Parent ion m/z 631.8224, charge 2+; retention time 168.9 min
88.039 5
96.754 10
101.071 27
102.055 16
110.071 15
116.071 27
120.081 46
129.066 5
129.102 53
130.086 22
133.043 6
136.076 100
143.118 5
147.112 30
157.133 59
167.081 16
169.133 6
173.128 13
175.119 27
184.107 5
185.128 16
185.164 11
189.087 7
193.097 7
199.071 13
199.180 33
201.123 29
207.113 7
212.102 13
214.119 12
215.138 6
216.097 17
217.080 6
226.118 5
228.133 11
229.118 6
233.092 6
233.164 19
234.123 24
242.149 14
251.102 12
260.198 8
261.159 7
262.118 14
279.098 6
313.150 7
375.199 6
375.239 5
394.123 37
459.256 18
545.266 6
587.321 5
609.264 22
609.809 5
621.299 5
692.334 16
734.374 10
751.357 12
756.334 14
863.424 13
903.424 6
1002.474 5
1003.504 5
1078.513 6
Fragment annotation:
mz,ion
175.119,y1 +R
621.299,y5
863.424,y7 +EI
1078.513,y9 +SQ
185.128,b2 +AI
157.133,a2
88.039,immonium D
101.071,immonium Q
102.055,immonium E
Potential peptides:
1. AISQEIMDTVR - very likely
Mods: none
Molecular formula: C52H91N15O19S
Explained intensity: 17%

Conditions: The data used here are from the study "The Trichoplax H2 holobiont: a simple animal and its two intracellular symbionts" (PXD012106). The origin of the sample is Trichoplax sp. H2. Digestion of the proteins employed trypsin. The instrument in this experiment was Q Exactive; ions were fragmented by HCD.